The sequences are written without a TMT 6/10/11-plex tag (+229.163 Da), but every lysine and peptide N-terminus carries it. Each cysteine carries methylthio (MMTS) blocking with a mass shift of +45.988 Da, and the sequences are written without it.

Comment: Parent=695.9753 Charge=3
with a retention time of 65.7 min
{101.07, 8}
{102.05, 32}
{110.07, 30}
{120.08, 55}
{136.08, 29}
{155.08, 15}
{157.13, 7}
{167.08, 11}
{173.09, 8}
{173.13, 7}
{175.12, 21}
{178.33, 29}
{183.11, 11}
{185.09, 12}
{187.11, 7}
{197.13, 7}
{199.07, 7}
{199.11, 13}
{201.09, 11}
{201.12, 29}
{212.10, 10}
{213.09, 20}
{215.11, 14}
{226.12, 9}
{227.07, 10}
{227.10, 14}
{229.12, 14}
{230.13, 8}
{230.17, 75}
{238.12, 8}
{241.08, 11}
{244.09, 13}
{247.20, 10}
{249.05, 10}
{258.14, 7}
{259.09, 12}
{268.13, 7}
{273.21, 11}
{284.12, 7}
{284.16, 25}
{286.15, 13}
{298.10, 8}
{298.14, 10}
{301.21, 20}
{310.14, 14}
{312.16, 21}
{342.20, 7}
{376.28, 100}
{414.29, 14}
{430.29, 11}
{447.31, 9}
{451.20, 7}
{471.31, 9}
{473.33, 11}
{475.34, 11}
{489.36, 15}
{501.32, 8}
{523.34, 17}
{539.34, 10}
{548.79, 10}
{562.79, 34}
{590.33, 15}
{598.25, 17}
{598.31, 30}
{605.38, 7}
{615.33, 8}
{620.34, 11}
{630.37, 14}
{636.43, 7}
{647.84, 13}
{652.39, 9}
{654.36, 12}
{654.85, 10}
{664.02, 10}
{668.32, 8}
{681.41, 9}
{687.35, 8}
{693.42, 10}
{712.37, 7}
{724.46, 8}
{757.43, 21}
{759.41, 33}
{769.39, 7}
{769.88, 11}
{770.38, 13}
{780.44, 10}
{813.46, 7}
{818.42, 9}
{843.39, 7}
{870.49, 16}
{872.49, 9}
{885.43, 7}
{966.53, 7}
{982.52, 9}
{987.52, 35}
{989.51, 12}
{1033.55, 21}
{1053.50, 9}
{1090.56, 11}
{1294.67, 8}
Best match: AISEELDHALNDMTS(ph)M [probable]; or AISEELDHALNDMT(ph)SM [outside chance]
Molecular formula: C80[13C]4H138N20[15N]O34PS2
Calculated mass: 2084.8999 Da
Share of listed intensity explained: 26%
Backbone bonds with an ion: 12 of 15
Species: Mus musculus
Neutral mass: 2084.904 Da
Fragment matches (best match): 102.05 -> imm. E | 110.07 -> imm. H | 230.17 -> cleaved tag | 273.21 -> a1 | 301.21 -> b1 | 414.29 -> b2 | 473.33 -> a3 | 501.32 -> b3 | 562.79 -> b8^2 | 598.31 -> b9^2 | 630.37 -> b4 | 654.85 -> b10^2 | 759.41 -> b5 | 769.39 -> b12^2 | 872.49 -> b6 | 885.43 -> b14^2 | 987.52 -> b7

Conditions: Organism of origin: Mus musculus. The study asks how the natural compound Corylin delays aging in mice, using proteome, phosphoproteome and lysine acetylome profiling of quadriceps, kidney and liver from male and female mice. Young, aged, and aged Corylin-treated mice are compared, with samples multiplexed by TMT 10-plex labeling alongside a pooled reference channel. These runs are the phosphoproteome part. The sample: strain: C57BL/6J; material: quadriceps muscle; extract: TiO2 phosphopeptide enrichment (acetyl-lysine flow-through); sex: female; mixed groups: young, aged, aged + Corylin, pooled reference. Proteins were subjected to digestion with trypsin. The instrument in this experiment was Orbitrap Fusion Lumos.